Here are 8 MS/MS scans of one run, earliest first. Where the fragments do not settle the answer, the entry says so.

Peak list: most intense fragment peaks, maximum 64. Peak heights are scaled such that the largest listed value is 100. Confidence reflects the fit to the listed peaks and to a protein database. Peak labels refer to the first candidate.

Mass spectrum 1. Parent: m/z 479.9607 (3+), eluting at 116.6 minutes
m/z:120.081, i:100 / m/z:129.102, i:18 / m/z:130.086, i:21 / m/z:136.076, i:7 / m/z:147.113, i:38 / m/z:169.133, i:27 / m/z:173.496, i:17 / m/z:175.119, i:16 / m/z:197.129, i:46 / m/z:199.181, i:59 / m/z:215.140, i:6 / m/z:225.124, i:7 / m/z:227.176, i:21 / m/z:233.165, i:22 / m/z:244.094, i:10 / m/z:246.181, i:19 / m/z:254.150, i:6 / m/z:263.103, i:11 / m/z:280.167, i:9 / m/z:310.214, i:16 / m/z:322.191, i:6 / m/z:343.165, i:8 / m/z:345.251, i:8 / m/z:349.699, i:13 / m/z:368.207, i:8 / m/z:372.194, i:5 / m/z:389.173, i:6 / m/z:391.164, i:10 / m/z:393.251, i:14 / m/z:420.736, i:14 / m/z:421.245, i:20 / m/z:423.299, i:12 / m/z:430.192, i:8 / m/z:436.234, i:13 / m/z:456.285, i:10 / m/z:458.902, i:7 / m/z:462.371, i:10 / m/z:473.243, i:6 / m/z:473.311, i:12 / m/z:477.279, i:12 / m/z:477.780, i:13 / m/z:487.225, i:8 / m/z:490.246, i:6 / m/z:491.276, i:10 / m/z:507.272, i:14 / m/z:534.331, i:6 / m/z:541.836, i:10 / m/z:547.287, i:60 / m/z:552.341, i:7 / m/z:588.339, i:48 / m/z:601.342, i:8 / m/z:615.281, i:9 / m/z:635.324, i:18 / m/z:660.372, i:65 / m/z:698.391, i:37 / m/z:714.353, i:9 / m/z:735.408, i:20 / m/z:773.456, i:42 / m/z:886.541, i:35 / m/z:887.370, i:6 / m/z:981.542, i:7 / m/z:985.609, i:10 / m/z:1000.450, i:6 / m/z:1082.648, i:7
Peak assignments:
175.119 → y1 +R
547.287 → y4 +GK[Carboxymethyl]E
660.372 → y5 +L
773.456 → y6 +L
886.541 → y7 +L
985.609 → y8 +V
541.836 → y9^2 +P
227.176 → b2 +LL
552.341 → b5 +EPV
473.243 → y3-NH3
534.331 → b5-H2O
199.181 → a2
310.214 → internal-PVL
423.299 → internal-PVLL
Possible sequences:
1. LLEPVLLLGK[Carboxymethyl]ER 70%

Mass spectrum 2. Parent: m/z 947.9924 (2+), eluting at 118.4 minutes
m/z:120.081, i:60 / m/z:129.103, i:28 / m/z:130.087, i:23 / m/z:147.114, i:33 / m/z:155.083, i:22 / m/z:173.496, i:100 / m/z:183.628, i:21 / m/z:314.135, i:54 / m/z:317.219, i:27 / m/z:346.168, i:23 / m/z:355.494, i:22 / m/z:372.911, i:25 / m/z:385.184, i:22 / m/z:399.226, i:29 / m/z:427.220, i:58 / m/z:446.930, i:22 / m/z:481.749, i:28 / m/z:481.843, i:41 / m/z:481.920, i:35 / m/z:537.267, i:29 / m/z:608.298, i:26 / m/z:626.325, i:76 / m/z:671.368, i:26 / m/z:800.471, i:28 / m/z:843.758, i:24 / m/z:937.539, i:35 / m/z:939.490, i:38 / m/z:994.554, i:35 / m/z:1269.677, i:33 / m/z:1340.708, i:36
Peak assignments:
147.114 → y1 +K
317.219 → y3 +GL
800.471 → y9
937.539 → y10 +H
994.554 → y11 +G
1269.677 → y13 +FQ
1340.708 → y14 +A
314.135 → b3 +[Formyl]-IGD
427.220 → b4 +L
626.325 → b6 +QA
129.103 → y1-H2O
130.087 → y1-NH3
537.267 → b5-H2O
608.298 → b6-H2O
399.226 → a4
939.490 → p-NH3^2
120.081 → Imm-F
Possible sequences:
1. [Formyl]-IGDLQAFQGHGAGNLAGLK 90%
Share of listed intensity explained: 61% | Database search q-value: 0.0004 | Protein match: Amino acid transporter heavy chain SLC3A2 (SLC3A2, P08195) | Protein positions: 227-245

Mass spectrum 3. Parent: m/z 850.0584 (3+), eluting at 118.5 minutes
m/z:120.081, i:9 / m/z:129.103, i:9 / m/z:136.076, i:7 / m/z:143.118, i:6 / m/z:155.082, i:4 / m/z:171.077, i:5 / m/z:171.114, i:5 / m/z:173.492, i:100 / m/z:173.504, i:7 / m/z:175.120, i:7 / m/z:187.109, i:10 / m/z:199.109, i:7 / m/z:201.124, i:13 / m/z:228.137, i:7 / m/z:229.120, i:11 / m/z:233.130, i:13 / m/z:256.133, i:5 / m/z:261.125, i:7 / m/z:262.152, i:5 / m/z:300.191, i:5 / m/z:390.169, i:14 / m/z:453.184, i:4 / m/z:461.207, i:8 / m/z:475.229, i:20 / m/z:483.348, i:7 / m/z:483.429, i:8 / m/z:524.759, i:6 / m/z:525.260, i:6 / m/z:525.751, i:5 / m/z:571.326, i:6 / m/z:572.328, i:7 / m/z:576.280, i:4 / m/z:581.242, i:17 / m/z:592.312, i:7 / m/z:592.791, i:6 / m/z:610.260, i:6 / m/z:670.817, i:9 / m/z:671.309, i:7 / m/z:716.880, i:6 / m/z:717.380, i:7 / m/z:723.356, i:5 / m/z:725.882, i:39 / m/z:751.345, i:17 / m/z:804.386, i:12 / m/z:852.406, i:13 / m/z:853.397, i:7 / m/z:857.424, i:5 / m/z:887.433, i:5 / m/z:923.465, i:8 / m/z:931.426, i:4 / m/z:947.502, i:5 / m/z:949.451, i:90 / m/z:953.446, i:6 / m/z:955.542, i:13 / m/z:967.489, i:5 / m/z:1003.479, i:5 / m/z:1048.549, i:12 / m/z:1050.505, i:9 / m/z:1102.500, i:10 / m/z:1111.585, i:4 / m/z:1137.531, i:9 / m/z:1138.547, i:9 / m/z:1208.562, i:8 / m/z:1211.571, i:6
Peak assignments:
175.120 → y1 +R
581.242 → y5
751.345 → y7 +GI
852.406 → y8 +T
949.451 → y9 +P
475.229 → y9^2
1050.505 → y10 +T
525.751 → y10^2
1137.531 → y11 +S
1208.562 → y12 +A
229.120 → b2 +DI
804.386 → b6
524.759 → b8^2 +FP
1211.571 → b9 +Y
670.817 → b10^2 +E
931.426 → y9-H2O
201.124 → a2
256.133 → internal-PTG
390.169 → internal-PYE
461.207 → internal-PYEA
610.260 → internal-K[Carboxymethyl]EM[Oxidation]F
120.081 → Imm-F
136.076 → Imm-Y
525.260 → b8^2+i
Possible sequences:
1. DILK[Carboxymethyl]EM[Oxidation]FPYEASTPTGISASC[Carboxymethyl]R 70%

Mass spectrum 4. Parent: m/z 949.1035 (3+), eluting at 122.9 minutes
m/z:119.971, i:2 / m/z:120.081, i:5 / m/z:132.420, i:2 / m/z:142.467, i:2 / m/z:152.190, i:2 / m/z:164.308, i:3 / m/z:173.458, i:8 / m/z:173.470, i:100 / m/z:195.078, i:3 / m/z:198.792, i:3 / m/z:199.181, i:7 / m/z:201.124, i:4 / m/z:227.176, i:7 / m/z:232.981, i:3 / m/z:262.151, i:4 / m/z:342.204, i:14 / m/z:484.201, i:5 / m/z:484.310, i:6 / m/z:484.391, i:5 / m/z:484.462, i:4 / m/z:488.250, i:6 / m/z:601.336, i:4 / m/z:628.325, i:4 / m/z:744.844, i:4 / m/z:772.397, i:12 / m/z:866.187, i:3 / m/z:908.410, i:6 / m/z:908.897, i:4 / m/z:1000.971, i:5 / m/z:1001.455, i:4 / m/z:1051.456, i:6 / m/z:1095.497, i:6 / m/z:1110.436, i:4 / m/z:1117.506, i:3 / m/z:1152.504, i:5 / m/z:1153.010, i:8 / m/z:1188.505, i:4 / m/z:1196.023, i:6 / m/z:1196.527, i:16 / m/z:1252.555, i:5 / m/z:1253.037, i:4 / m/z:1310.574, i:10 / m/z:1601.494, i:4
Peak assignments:
262.151 → y2 +SR
488.250 → y4 +PE
601.336 → y5 +L
772.397 → y7 +GN
1117.506 → y10 +ETD
1051.456 → y20^2
1152.504 → y22^2 +DS
1196.023 → y23^2 +S
1252.555 → y24^2 +L
227.176 → b2 +LL
342.204 → b3 +D
199.181 → a2
120.081 → Imm-F
1153.010 → y22^2+i
1196.527 → y23^2+i
Possible sequences:
1. LLDLSDSTSVASFPSADETDGNLPESR, carrying a sodium ion in place of a proton (+21.982 Da) at an undetermined site 40%

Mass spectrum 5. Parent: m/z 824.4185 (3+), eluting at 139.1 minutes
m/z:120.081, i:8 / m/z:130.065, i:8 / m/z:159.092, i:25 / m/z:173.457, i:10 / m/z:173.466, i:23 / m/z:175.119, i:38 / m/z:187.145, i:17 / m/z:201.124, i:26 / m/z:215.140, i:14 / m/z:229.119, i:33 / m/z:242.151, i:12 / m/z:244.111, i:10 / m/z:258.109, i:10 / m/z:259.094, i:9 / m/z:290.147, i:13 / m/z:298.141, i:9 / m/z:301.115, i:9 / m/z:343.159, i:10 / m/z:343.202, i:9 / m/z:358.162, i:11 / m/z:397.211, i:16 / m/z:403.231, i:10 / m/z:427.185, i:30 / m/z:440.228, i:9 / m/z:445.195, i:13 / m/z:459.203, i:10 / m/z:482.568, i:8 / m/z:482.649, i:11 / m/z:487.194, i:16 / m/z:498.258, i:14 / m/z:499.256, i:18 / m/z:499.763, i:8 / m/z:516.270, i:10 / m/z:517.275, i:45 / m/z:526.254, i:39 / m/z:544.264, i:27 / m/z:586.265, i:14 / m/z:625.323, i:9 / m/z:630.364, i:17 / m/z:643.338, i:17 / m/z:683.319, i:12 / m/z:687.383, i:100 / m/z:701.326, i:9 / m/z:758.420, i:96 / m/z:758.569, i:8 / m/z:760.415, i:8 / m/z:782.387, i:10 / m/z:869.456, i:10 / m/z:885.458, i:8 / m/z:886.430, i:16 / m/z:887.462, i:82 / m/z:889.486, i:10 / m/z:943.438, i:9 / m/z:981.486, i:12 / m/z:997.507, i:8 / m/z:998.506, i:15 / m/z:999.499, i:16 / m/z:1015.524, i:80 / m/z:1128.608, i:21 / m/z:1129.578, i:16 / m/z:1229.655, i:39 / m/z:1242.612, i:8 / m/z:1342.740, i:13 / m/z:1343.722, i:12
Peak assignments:
175.119 → y1 +R
290.147 → y2 +D
403.231 → y3 +L
517.275 → y4 +N
630.364 → y5 +I
687.383 → y6 +G
758.420 → y7 +A
887.462 → y8 +E
1015.524 → y9 +Q
1128.608 → y10 +L
1229.655 → y11 +T
1342.740 → y12 +I
229.119 → b2 +VE
358.162 → b3 +E
445.195 → b4 +S
544.264 → b5 +V
643.338 → b6 +V
886.430 → b8 +N[Deamidated]Q
943.438 → b9 +G
1242.612 → b11 +WI
869.456 → y8-H2O
997.507 → y9-H2O
998.506 → y9-NH3
427.185 → b4-H2O
526.254 → b5-H2O
625.323 → b6-H2O
201.124 → a2
516.270 → a5
187.145 → internal-IT-CO
215.140 → internal-IT
242.151 → internal-LQ
244.111 → internal-GW
258.109 → internal-QE
259.094 → internal-EE
301.115 → internal-N[Deamidated]QG
343.202 → internal-TLQ
487.194 → internal-N[Deamidated]QGW
159.092 → Imm-W
Possible sequences:
1. VEESVVN[Deamidated]QGWITLQEAGINLDR 75%
2. VEESVVNQ[Deamidated]GWITLQEAGINLDR 20%
Protein match: Bifunctional ligase/repressor BirA (birA, P06709) | Protein positions: 214-235

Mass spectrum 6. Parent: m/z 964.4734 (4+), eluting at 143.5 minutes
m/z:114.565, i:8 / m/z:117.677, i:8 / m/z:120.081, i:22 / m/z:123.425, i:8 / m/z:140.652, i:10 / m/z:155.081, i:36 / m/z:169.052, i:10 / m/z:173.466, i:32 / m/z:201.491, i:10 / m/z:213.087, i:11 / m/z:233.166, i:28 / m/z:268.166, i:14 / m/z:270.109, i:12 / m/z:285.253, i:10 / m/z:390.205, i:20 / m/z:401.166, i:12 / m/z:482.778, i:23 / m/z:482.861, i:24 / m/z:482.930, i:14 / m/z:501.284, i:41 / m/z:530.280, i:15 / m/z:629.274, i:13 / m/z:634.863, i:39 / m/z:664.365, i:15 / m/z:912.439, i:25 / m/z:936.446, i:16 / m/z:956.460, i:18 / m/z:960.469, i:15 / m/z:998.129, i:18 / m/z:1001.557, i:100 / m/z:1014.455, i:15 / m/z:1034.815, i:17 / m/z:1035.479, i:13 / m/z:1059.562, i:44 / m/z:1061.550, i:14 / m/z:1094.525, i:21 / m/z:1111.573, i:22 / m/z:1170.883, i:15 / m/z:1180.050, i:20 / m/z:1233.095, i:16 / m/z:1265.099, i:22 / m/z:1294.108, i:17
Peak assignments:
1001.557 → y9
501.284 → y9^2
634.863 → y12^2 +PGL
390.205 → b3 +FLE
936.446 → b15^2
1180.050 → b20^2
1294.108 → b22^2 +LD
233.166 → a2
268.166 → internal-PGL
270.109 → internal-DPG
120.081 → Imm-F
Possible sequences:
1. FLELGK[Carboxymethyl]EEDFHPELESLDGDLDPGLPSTEDVILK 30%

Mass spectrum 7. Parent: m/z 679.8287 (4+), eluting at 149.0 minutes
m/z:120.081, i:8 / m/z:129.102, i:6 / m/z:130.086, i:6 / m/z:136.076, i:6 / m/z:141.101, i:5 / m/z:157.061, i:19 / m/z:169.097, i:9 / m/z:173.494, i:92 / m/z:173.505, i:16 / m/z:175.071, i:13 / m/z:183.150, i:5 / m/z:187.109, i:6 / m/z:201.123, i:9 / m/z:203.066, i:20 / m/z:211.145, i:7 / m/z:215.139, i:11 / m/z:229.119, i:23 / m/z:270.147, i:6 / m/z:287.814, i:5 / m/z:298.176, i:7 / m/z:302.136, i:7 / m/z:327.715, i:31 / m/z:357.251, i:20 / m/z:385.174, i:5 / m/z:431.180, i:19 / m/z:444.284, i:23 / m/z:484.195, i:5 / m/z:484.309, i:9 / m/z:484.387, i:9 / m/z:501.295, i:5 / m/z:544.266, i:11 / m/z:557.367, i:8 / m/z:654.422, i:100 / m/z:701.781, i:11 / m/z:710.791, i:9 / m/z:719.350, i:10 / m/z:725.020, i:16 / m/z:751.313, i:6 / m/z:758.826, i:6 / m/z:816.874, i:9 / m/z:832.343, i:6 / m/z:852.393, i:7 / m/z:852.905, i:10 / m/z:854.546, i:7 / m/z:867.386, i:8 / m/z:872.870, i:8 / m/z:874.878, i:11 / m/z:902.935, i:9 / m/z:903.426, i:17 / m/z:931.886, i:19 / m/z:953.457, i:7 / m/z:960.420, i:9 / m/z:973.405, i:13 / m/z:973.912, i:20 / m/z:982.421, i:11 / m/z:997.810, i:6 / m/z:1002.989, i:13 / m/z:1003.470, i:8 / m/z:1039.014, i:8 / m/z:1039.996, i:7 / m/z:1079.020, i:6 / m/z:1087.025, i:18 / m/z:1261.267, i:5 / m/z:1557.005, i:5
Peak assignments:
357.251 → y3 +PLK
444.284 → y4 +S
557.367 → y5 +L
654.422 → y6 +P
327.715 → y6^2
854.546 → y8 +TV
816.874 → y14^2
852.393 → y15^2 +A
902.935 → y16^2 +T
1002.989 → y18^2 +TV
1087.025 → y20^2 +PA
203.066 → b2 +SD
302.136 → b3 +V
431.180 → b4 +E
544.266 → b5 +I
129.102 → y1-H2O
130.086 → y1-NH3
175.071 → a2
270.147 → internal-PAT
298.176 → internal-TVP
120.081 → Imm-F
Possible sequences:
1. SDVEIPATVTAFSFEDDTVPLSPLK plus a calcium ion in place of two protons (+37.947 Da), site not determined 90%
Protein match: Gamma-adducin (ADD3, Q9UEY8) | Protein positions: 402-426

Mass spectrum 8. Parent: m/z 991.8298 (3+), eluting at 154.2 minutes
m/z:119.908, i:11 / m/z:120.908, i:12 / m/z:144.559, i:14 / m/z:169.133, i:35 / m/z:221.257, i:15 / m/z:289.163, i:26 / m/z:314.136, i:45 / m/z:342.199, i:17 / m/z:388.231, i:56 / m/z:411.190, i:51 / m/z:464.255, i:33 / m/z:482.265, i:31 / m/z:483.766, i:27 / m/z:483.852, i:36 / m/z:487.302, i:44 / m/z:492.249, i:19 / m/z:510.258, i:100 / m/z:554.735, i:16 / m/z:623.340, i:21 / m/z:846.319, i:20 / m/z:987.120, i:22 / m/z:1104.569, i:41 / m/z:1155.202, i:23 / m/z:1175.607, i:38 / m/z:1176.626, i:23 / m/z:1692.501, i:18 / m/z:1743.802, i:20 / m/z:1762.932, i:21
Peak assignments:
289.163 → y2 +NR
388.231 → y3 +V
487.302 → y4 +V
1104.569 → y10
1175.607 → y11 +A
314.136 → b3 +[Formyl]-IDG
411.190 → b4 +P
510.258 → b5 +V
623.340 → b6 +I
492.249 → b5-H2O
482.265 → a5
Possible sequences:
1. [Formyl]-IDGPVISESTPIAETIM[Oxidation]ASSNESLVVNR 40%

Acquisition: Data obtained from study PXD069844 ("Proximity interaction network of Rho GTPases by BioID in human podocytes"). The sample is from Homo sapiens. Recorded for this sample: material: immortalized podocytes, streptavidin pulldown; treatment: BioID bait Rac1; genotype: nucleotide-free mutant. Proteins were cut into peptides with trypsin. Spectra were acquired on Orbitrap Fusion.